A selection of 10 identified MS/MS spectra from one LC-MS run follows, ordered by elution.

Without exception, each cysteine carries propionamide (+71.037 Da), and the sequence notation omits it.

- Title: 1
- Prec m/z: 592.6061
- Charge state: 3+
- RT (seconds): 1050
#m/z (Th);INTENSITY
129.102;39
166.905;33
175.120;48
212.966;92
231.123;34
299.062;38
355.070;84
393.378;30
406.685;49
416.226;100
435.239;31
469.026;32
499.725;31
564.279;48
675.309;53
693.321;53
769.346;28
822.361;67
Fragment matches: 175.120 [y1]; 435.239 [y3]; 564.279 [y4]; 675.309 [y5-H2O]; 693.321 [y5]; 822.361 [y6]
Peptide: KHNLCGETEEEM(+15.99)IR
Certainty: 0.90

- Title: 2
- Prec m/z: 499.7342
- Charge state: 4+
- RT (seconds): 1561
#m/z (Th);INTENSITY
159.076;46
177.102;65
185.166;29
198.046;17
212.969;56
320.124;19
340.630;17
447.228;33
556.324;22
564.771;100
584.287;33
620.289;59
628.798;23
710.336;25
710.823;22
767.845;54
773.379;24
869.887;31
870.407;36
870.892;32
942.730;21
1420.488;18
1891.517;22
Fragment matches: 159.076 [b2]; 320.124 [internal-GFD]; 447.228 [y4]; 564.771 [y10²⁺]; 584.287 [y5]; 620.289 [y11-NH3²⁺]; 628.798 [y11²⁺]; 710.336 [y12²⁺]; 767.845 [y13²⁺]; 869.887 [y15²⁺]
Peptide: SAVGFDYQGETEKHGSQR
Certainty: 0.90

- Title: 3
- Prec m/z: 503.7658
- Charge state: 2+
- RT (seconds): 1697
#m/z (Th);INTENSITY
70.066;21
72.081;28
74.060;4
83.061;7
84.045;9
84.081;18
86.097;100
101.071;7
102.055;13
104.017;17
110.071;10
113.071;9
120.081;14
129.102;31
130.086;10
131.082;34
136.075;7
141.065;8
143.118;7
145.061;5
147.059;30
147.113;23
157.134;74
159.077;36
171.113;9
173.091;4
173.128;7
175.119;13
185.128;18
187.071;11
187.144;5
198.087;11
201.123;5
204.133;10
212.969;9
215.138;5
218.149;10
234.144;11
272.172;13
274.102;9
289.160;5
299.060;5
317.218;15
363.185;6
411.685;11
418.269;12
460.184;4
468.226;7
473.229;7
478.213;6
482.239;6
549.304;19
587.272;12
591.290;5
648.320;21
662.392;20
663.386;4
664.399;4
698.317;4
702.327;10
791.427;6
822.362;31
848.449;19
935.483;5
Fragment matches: 72.081 [imm(V)]; 74.060 [imm(T)]; 84.045 [imm(E-H2O)]; 84.081 [imm(K-NH3)]; 86.097 [imm(L/I)]; 102.055 [imm(E)]; 129.102 [y1-H2O]; 130.086 [y1-NH3]; 131.082 [a2]; 141.065 [b2-H2O]; 147.113 [y1]; 159.077 [b2]; 198.087 [b3-H2O]; 201.123 [y2-NH3]; 218.149 [y2]; 274.102 [internal-SGE]; 317.218 [y3]; 418.269 [y4]; 549.304 [y5]; 662.392 [y6]; 791.427 [y7]; 848.449 [y8]; 935.483 [y9]
Peptide: ASGELMTVAK
Certainty: 0.99
Probable second peptide in the scan: ALCGLDESK, charge 2, m/z 503.75; its peaks: 185.128 [b2]; 234.144 [y2]; 363.185 [y3]; 478.213 [y4]; 648.320 [y6]; 822.362 [y7]

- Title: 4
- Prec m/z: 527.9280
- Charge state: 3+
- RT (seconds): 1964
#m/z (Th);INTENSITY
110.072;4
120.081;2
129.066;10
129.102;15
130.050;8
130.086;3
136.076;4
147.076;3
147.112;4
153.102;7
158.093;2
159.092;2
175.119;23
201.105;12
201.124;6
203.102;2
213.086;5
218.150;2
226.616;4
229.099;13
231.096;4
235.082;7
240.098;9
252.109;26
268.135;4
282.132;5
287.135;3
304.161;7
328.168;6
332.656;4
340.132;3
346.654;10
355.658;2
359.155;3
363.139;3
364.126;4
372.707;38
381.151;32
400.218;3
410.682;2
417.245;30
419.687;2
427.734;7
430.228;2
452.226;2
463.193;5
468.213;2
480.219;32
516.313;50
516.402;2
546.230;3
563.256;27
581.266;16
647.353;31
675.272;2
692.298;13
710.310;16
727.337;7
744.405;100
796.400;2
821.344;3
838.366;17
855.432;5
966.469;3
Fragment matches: 110.072 [imm(H)]; 158.093 [y1-NH3]; 175.119 [y1]; 201.105 [internal-PM-CO]; 201.124 [internal-VT]; 203.102 [internal-TE-CO]; 213.086 [internal-TE-H2O]; 229.099 [internal-PM]; 231.096 [internal-TE]; 235.082 [b2-NH3]; 252.109 [b2]; 282.132 [b5-H2O²⁺]; 287.135 [y2-NH3]; 304.161 [y2]; 328.168 [internal-PMV]; 346.654 [b6-H2O²⁺]; 355.658 [b6²⁺]; 359.155 [internal-TEQ]; 363.139 [b3-H2O]; 364.126 [b3-NH3]; 372.707 [y6²⁺]; 381.151 [b3]; 400.218 [y3-NH3]; 410.682 [b7-H2O²⁺]; 417.245 [y3]; 419.687 [b7²⁺]; 427.734 [y7-H2O²⁺]; 452.226 [a4]; 463.193 [b4-NH3]; 468.213 [b8²⁺]; 480.219 [b4]; 516.313 [y4]; 563.256 [b5-H2O]; 581.266 [b5]; 647.353 [y5]; 692.298 [b6-H2O]; 710.310 [b6]; 744.405 [y6]; 821.344 [b7-NH3]; 838.366 [b7]; 855.432 [y7-NH3]
Peptide: NHEVTEQPMVLER
Certainty: 0.99

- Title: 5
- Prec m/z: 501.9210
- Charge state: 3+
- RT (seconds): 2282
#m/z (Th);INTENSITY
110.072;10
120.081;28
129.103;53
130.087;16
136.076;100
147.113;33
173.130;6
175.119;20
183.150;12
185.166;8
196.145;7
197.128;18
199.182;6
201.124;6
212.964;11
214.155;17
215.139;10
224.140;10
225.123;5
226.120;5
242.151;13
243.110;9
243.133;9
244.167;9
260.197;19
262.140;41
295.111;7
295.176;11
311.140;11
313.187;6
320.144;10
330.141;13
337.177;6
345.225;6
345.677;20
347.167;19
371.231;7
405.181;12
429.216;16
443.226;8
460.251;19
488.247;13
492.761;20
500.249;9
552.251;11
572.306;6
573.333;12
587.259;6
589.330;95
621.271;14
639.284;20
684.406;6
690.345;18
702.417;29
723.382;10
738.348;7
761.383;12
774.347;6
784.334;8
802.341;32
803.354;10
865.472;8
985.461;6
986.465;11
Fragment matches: 120.081 [imm(F)]; 129.103 [y1-H2O]; 130.087 [y1-NH3]; 136.076 [imm(Y)]; 147.113 [y1]; 173.130 [internal-LS-CO]; 201.124 [internal-LS]; 214.155 [internal-QL-CO]; 242.151 [internal-QL]; 243.110 [internal-NQ]; 260.197 [y2]; 295.111 [internal-M(+15.99)F]; 311.140 [b5-H2O²⁺]; 320.144 [b5²⁺]; 330.141 [internal-SNQ]; 371.231 [y3-NH3]; 405.181 [b3]; 443.226 [internal-LSNQ]; 488.247 [b4-CH4SO]; 552.251 [b4]; 572.306 [y5-NH3]; 589.330 [y5]; 621.271 [b5-H2O]; 639.284 [b5]; 684.406 [y6-H2O]; 702.417 [y6]; 738.348 [b6-CH4SO]; 774.347 [a6]; 784.334 [b6-H2O]; 802.341 [b6]; 865.472 [y7]
Peptide: KEM(+15.99)FSYLSNQLK
Certainty: 0.99

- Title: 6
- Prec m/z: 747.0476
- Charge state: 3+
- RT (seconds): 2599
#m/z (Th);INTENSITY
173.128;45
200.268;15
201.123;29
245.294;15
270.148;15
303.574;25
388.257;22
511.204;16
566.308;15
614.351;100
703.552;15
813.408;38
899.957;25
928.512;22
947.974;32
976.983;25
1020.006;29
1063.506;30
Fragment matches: 173.128 [a2]; 201.123 [b2]; 270.148 [b3-H2O]; 388.257 [y3]; 614.351 [y5]; 813.408 [b16²⁺]; 928.512 [y8]; 947.974 [y17²⁺]; 1020.006 [y19²⁺]; 1063.506 [y20²⁺]
Peptide: LSSGPTAYDYAGKNTVPELQK
Certainty: 0.90

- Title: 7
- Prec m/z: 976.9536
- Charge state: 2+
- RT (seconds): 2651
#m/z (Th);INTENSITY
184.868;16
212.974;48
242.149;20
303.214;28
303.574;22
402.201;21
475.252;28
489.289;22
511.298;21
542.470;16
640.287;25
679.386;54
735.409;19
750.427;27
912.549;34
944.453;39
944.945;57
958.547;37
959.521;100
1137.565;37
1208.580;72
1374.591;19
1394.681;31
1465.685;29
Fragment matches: 511.298 [y5]; 679.386 [y7]; 750.427 [y8]; 1137.565 [y11]; 1208.580 [y12]; 1394.681 [y13]; 1465.685 [y14]
Peptide: ETAGEAWAEEEAPAPAPAR
Certainty: 0.90

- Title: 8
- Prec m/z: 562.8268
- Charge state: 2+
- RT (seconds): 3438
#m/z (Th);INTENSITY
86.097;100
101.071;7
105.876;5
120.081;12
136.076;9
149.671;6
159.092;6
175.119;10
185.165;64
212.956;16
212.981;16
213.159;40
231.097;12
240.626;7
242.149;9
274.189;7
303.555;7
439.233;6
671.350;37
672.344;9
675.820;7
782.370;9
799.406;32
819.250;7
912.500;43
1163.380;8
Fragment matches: 86.097 [imm(L/I)]; 101.071 [imm(Q)]; 120.081 [imm(F)]; 136.076 [imm(Y)]; 175.119 [y1]; 185.165 [a2]; 213.159 [b2]; 242.149 [internal-IQ]; 274.189 [y2]; 671.350 [y5]; 782.370 [y6-NH3]; 799.406 [y6]; 912.500 [y7]
Peptide: LVIQSYFVR
Certainty: 0.99

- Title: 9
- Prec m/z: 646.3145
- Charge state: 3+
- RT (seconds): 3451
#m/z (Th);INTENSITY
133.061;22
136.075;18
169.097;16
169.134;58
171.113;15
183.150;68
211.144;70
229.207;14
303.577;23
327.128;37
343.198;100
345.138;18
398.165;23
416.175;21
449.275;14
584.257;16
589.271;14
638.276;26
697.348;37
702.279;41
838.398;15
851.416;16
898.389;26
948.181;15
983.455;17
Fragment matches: 133.061 [y2]; 327.128 [b3-H2O]; 343.198 [y4]; 345.138 [b3]; 398.165 [b4-H2O]; 416.175 [b4]; 584.257 [b6]; 697.348 [b7]
Peptide: ESQAPALPAQEEM(+15.99)PVPLGG
Certainty: 0.90

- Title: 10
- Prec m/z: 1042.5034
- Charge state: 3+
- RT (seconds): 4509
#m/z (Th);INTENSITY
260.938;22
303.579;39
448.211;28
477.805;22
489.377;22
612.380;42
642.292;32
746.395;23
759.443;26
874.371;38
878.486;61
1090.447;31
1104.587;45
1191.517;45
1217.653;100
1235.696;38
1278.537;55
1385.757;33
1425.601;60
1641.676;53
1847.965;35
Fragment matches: 448.211 [y4]; 642.292 [y6]; 874.371 [y8]; 878.486 [b7]; 1090.447 [y10]; 1104.587 [b9]; 1191.517 [y11]; 1217.653 [b10]; 1278.537 [y12]; 1385.757 [b12]; 1425.601 [y13]; 1641.676 [y15]; 1847.965 [b16]
Peptide: FRLNFLSPELPAVSEFSTSETMGHSADR
Certainty: 0.90

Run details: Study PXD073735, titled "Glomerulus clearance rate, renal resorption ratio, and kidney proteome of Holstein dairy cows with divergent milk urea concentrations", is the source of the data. Derived from Bos taurus. Experimental condition: strain: German Holstein; material: kidney cortex and medulla; medium: total mixed ration, 15% crude protein. The enzyme used for digestion was trypsin. Acquisition instrument: Q Exactive HF.